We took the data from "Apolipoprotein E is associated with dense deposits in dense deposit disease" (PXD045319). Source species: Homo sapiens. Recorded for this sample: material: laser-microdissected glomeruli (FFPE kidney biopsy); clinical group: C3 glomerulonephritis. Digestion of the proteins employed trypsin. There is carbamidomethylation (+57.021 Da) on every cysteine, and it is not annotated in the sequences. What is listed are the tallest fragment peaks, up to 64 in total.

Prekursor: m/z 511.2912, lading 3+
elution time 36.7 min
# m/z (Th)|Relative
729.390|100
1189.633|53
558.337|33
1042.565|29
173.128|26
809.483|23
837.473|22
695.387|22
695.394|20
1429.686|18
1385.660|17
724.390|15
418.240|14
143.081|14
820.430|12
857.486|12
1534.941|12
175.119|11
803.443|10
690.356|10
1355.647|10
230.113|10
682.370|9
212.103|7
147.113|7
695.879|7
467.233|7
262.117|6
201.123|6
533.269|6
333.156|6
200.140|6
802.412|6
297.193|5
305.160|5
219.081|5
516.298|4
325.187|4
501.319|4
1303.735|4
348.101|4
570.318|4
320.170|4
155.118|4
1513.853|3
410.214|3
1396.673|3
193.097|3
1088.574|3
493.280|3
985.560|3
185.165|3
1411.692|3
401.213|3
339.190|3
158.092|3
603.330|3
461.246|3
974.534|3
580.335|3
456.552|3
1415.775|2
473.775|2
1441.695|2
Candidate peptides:
1) VRAWGPGLHGGIVGR, 99%
Modifications: none | Molecular formula: C69H110N24O16 | Monoisotopic mass: 1530.8532 Da | Error: -0.9 ppm | Intensity explained: 22% | Bond coverage: 8 of 14 | From protein: Filamin-B (FLNB, O75369) | Protein's organism: Homo sapiens | Order not fixed by the main ion series: V1-A3, W4-G5, P6-G7, I12-G14
Peak labels: 158.092 = y1-NH3, 175.119 = y1, 501.319 = y5, 558.337 = y6, 570.318 = b5, 603.330 = y12^2+, 695.394 = y7, 724.390 = b7, 809.483 = a8, 837.473 = b8, 974.534 = b9, 1088.574 = b11, 1415.775 = y14-NH3